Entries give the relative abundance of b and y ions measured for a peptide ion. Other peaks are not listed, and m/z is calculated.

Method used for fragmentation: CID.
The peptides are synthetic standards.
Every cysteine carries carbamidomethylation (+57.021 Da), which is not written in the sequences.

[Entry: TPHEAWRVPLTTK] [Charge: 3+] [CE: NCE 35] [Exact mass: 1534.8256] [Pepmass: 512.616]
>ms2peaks
pk 669.370 100.0 y11(2+)
pk 600.840 40.0 y10(2+)
pk 500.801 10.0 y8(2+)
pk 536.246 10.0 b5

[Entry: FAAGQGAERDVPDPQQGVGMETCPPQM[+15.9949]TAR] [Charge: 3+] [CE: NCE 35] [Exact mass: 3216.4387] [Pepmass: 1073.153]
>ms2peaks
pk 816.403 100.0 y7
pk 952.427 96.0 y17(2+)
pk 1102.528 90.0 b11
pk 1058.466 67.0 y19(2+)
pk 1201.529 64.0 b23(2+)
pk 1314.607 59.0 b13
pk 912.437 49.0 b18(2+)
pk 1394.586 43.0 y12
pk 976.434 22.0 y8
pk 1006.468 19.0 b20(2+)
pk 1206.524 18.0 y10
pk 1121.513 17.0 b22(2+)
pk 834.392 15.0 b16(2+)
pk 1003.459 15.0 b10
pk 862.903 14.0 b17(2+)
pk 839.871 13.0 y15(2+)
pk 1108.001 13.0 y20(2+)
pk 1372.115 12.0 y25(2+)
pk 1550.676 10.0 y14
pk 408.705 9.0 y7(2+)
pk 1539.719 9.0 b15
pk 719.350 8.0 y6
pk 903.900 8.0 y16(2+)
pk 775.842 7.0 y14(2+)
pk 1337.565 7.0 y11
pk 1436.145 6.0 y26(2+)
pk 940.948 5.0 b19(2+)
pk 1667.777 5.0 b16
pk 888.432 4.0 b9
pk 1250.055 4.0 b24(2+)
pk 1308.086 4.0 y23(2+)
pk 1362.611 4.0 b26(2+)
pk 1522.171 4.0 b29(2+)
pk 494.239 3.0 y4
pk 1243.565 3.0 y22(2+)
pk 1343.604 3.0 y24(2+)
pk 1486.652 3.0 b28(2+)
pk 1493.655 3.0 y13
pk 1823.867 3.0 b18
pk 488.721 2.0 y8(2+)
pk 697.797 2.0 y12(2+)
pk 732.331 2.0 b8
pk 747.331 2.0 y13(2+)
pk 770.363 2.0 b15(2+)
pk 1009.940 2.0 y18(2+)
pk 1077.482 2.0 y9
pk 1165.514 2.0 y21(2+)
pk 1199.580 2.0 b12
pk 1724.799 2.0 b17
pk 347.171 1.0 b4
pk 475.230 1.0 b5
pk 1411.660 1.0 b14
pk 1806.793 1.0 y16
pk 1903.846 1.0 y17

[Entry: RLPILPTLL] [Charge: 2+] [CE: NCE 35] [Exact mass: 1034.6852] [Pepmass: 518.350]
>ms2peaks
pk 452.803 100.0 b8(2+)
pk 593.413 75.0 b5
pk 443.286 66.7 y4
pk 791.514 13.9 b7
pk 904.598 11.1 b8
pk 480.329 8.3 b4
pk 556.370 6.9 y5
pk 245.186 5.6 y2
pk 396.261 5.6 b7(2+)
pk 766.507 2.8 y7
pk 270.192 1.4 b2

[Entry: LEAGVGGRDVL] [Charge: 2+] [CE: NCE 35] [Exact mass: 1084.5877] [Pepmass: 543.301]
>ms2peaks
pk 616.341 100.0 y6
pk 843.468 64.0 y9
pk 477.754 51.0 b10(2+)
pk 243.134 29.0 b2
pk 470.261 26.0 b5
pk 772.431 24.0 y8
pk 422.238 17.0 y9(2+)
pk 559.320 17.0 y5
pk 428.220 14.0 b9(2+)
pk 314.171 12.0 b3
pk 715.410 12.0 y7
pk 855.432 10.0 b9
pk 954.500 7.0 b10
pk 371.193 5.0 b4
pk 486.759 4.0 y10(2+)
pk 527.282 4.0 b6
pk 358.208 3.0 y7(2+)
pk 740.405 3.0 b8
pk 502.298 2.0 y4
pk 972.511 2.0 y10
pk 231.170 1.0 y2